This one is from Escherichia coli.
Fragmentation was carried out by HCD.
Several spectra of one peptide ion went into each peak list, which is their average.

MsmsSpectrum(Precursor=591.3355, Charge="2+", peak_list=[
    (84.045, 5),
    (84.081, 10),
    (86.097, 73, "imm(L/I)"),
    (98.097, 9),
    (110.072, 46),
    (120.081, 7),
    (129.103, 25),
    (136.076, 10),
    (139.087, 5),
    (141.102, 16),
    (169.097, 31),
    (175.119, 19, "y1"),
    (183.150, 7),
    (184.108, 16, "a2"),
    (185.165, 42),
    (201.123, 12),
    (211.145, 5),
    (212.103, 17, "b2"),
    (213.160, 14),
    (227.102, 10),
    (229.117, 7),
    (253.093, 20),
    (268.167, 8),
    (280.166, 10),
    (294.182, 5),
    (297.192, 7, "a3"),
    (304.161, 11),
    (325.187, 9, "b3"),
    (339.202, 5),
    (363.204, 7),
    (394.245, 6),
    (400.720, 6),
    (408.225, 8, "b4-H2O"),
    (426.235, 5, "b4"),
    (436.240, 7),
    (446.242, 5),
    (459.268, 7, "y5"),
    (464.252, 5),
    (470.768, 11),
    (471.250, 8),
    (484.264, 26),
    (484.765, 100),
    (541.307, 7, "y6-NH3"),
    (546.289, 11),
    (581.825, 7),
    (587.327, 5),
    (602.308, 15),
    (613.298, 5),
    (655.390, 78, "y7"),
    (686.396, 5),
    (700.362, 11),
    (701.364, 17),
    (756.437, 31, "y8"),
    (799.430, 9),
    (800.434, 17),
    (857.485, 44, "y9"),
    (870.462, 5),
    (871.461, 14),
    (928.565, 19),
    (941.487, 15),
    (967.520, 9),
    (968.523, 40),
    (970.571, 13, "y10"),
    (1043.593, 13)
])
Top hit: [Carbamidomethyl]-GPLTTPVGGGIR
ID confidence: near certain, 99%
Could also be: none
PTMs: carbamidomethylation on the N-terminus
Formula: C51H88N16O16
Bond coverage: 6 of 11
From protein: Isocitrate dehydrogenase [NADP] (icd, P08200)
Residues: 101-112